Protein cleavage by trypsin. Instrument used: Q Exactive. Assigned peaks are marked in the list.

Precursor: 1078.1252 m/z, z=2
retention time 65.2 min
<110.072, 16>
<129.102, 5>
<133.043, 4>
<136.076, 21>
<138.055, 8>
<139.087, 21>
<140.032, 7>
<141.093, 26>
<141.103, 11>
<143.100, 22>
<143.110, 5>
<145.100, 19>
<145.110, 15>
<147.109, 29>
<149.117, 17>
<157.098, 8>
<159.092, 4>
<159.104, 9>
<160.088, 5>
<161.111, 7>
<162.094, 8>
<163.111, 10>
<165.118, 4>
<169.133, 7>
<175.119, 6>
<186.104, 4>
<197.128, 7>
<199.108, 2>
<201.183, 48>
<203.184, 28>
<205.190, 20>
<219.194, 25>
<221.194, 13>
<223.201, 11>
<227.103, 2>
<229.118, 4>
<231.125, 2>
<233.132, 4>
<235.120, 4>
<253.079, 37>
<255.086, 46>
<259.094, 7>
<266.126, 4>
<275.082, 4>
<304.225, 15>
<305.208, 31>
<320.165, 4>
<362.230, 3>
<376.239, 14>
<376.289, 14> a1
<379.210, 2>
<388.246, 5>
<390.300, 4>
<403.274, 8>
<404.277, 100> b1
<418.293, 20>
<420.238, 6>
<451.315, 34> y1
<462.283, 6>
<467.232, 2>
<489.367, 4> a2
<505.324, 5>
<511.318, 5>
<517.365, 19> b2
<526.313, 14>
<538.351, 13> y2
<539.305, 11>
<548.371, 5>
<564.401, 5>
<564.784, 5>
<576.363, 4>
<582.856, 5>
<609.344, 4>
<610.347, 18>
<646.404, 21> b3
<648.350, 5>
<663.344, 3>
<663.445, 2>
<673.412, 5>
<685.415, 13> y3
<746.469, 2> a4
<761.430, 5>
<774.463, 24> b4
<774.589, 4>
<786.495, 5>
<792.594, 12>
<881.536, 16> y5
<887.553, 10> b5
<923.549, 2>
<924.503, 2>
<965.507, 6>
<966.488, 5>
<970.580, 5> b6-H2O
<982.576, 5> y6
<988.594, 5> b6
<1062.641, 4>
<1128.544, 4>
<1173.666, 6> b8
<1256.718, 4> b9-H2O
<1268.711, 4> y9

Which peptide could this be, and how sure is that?
(itraq8)-VLEQLTGQTPVFSK(itraq8)
How sure: very strong
Other possibilities: n/a

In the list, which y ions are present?
y1, y2, y3, y5, y6 and y9.

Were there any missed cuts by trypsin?
None present.